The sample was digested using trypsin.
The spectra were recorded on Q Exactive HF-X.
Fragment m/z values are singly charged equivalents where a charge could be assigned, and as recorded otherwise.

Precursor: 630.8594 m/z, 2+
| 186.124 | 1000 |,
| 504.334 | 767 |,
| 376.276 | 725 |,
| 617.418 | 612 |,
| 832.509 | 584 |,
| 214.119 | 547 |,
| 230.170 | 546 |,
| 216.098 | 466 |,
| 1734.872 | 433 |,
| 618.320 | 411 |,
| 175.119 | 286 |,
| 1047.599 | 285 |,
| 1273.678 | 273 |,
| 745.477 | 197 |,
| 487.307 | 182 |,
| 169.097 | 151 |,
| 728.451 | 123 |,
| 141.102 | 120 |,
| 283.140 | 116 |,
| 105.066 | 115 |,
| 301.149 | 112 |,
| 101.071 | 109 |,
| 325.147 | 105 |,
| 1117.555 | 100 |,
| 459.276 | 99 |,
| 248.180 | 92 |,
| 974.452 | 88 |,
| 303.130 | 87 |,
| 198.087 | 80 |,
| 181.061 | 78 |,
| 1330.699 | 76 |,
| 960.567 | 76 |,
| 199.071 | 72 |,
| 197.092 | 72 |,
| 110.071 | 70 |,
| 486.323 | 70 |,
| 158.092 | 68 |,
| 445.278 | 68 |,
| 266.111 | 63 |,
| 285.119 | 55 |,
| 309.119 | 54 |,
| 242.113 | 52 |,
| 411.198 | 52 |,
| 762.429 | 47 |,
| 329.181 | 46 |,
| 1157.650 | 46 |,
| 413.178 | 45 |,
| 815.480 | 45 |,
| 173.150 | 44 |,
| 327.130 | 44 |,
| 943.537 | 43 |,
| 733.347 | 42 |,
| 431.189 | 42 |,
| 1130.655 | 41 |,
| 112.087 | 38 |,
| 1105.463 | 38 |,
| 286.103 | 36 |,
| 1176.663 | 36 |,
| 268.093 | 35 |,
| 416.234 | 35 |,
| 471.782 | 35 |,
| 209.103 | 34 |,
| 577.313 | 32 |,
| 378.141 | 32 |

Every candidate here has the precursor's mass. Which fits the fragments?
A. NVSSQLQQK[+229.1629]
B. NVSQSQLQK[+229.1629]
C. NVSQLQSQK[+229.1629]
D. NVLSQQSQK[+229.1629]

B

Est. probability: 99%
Labelled peaks: [(186.12, "a2"), (504.33, "y2"), (376.28, "y1"), (617.42, "y3"), (832.51, "y5"), (214.12, "b2"), (230.17, "cleaved tag"), (216.10, "SQ internal"), (1047.60, "y7"), (745.48, "y4"), (487.31, "y2-17"), (728.45, "y4-17"), (283.14, "b3-18"), (301.15, "b3"), (101.07, "immonium Q"), (303.13, "SQS internal"), (198.09, "SQ-18 internal"), (960.57, "y6"), (197.09, "b2-17"), (486.32, "y2-18"), (285.12, "SQS-18 internal"), (411.20, "b4-18"), (329.18, "SQL internal"), (815.48, "y5-17"), (943.54, "y6-17"), (431.19, "SQSQ internal"), (471.78, "y6-18(2+)")]